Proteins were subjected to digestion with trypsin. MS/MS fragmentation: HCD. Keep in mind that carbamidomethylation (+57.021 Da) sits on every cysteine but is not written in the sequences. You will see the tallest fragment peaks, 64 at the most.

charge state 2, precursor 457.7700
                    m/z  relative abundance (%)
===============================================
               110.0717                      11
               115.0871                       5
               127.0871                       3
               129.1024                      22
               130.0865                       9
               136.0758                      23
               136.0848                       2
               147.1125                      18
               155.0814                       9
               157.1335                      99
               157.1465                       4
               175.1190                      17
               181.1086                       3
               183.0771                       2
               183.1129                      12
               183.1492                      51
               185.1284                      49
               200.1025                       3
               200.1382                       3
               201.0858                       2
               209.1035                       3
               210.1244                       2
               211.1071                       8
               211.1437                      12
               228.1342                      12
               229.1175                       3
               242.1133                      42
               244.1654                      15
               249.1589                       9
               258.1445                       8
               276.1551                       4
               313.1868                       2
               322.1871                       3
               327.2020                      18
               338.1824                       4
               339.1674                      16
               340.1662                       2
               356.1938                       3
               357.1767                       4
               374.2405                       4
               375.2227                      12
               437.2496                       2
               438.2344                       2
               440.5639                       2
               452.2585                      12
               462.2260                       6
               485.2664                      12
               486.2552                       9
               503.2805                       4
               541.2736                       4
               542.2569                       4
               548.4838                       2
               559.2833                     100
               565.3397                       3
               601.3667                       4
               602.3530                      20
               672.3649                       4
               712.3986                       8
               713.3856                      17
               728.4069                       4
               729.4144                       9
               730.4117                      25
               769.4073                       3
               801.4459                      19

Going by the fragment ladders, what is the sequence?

The precursor, m/z 457.7700 with charge state 2+, has neutral mass 913.525 Da.

The y ladder begins at 19.018 (water plus a proton) and is read from the C-terminus:
y1 147.1125: +128.0947 = K
y2 276.1551: +129.0426 = a mass that would fit E
y3 375.2227: +99.0676 = V
y4 503.2805: +128.0578 = Q
y5 602.3530: +99.0725 = V
y6 730.4117: +128.0587 = Q
y7 801.4459: +71.0342 = A
From the final y ion to the whole peptide (MH+): 113.09 = L/I

We read the b series from the N-terminus, starting from a proton (1.007):
b2 185.1284: +184.1211 = tentatively A + L/I, order unknown
b3 313.1868: +128.0584 = Q

These steps get as far as LAQVQV[129.0426]K, leaving the gaps open. L = Leu or Ile.

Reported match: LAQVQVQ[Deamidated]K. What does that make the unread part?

129.0426 Da is Q[Deamidated], whose residues add up to 129.043.
The whole peptide comes to 913.523 Da, against 913.525 measured.

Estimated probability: 0.99
Assignments: 129.1024 -> y1-18, 130.0865 -> y1-17, 147.1125 -> y1, 157.1335 -> a2, 185.1284 -> b2, 258.1445 -> y2-18, 276.1551 -> y2, 313.1868 -> b3, 327.2020 -> VQV internal, 356.1938 -> QVQ internal, 357.1767 -> QVQ[Deamidated] internal, 375.2227 -> y3, 486.2552 -> y4-17, 503.2805 -> y4, 602.3530 -> y5, 713.3856 -> y6-17, 730.4117 -> y6, 801.4459 -> y7